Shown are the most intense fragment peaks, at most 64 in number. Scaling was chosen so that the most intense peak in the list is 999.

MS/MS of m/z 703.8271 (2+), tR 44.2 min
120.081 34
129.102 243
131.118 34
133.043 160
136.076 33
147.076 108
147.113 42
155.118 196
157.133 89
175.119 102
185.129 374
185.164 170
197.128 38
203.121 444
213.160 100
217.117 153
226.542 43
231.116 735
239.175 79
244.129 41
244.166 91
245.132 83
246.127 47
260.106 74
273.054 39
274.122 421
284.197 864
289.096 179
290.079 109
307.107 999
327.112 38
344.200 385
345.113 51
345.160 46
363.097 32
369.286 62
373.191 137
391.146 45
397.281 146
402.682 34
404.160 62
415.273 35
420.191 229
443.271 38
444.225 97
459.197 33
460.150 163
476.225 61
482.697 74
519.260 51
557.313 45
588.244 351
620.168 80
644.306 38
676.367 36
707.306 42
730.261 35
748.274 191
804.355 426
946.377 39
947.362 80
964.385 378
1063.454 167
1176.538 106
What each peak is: 231.116 -> b2 | 203.121 -> a2 | 804.355 -> y7 | 344.200 -> b3 | 964.385 -> y8 | 588.244 -> internal PSC(+57.02)DK | 1063.454 -> y9 | 460.150 -> internal PSC(+57.02)D | 133.043 -> imm(C(cam)) | 217.117 -> y2 | 373.191 -> internal LVC(+57.02) | 1176.538 -> y10 | 947.362 -> y8-NH3 | 482.697 -> y8^2 | 404.160 -> internal C(+57.02)DK | 707.306 -> y6 | 946.377 -> y8-H2O | 443.271 -> b4 | 415.273 -> a4 | 402.682 -> y7^2 | 363.097 -> internal SC(+57.02)D
Peptide: VMLVC(+57.02)PSC(+57.02)DKPT - almost certain, 99%
PTMs: carbamidomethylation on C5 and carbamidomethylation on C8; Chemical formula: C58H99N15O19S3; Calculated monoisotopic mass: 1405.6404 Da; Explained intensity: 41%; Precursor neutral mass: 1405.640 Da; Order taken from the database: V1-M2, S7-K10, P11-T12

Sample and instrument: Sample: Fervidobacterium pennivorans DSM 9078. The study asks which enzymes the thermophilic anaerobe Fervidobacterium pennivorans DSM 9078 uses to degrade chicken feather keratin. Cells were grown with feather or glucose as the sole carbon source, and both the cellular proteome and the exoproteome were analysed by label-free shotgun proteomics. Enzyme: trypsin. Data were collected on Orbitrap Exploris 480.